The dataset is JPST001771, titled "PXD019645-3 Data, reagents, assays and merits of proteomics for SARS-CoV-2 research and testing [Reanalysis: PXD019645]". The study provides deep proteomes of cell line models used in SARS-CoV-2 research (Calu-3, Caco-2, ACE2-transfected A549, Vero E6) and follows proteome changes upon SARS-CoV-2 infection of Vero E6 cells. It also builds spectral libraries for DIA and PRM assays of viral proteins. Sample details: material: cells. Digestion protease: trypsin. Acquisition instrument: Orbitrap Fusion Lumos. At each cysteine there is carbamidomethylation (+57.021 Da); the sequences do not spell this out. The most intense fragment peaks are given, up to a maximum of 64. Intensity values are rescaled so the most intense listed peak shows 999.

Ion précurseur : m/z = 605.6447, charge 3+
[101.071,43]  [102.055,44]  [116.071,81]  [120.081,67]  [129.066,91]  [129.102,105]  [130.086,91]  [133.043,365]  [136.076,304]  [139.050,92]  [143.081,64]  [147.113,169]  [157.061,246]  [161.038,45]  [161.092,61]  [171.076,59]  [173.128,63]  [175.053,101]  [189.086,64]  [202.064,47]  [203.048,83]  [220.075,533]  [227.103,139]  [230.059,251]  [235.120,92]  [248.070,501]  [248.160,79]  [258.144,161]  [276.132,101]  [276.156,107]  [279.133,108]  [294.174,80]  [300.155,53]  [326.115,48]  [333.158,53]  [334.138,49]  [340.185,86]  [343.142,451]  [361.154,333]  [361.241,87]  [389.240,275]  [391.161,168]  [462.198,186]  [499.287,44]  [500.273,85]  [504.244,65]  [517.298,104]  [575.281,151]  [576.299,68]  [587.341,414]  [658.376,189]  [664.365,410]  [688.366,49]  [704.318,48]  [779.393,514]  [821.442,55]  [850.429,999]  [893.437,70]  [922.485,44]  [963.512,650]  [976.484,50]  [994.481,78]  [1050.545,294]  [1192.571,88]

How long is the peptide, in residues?
A total of 16 residues.

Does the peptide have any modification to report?
Nope.

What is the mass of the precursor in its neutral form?
Neutral mass = 3 × (m/z − 1.00728) = 1813.912 Da.

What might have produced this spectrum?
STEPHLLDTYAPEITK (99%)

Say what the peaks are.
mz,ion
102.06,imm(E)
116.07,y2-NH3^2
129.10,y1-H2O
130.09,y1-NH3
136.08,imm(Y)
147.11,y1
161.09,a2
171.08,b2-H2O
189.09,b2
248.16,y2
294.17,y5^2
361.24,y3
587.34,y5
658.38,y6
821.44,y7
893.44,b8
922.49,y8
976.48,b9-H2O
994.48,b9

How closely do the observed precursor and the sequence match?
By calculation the m/z is 605.6439, which means an error of +1.4 ppm.

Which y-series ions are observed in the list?
y1, y2, y3, y5, y6, y7 and y8.

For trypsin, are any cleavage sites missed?
No, none.

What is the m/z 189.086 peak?
The ion at m/z 189.086 is b2, corresponding to the first 2 residues (ST), charge 1+.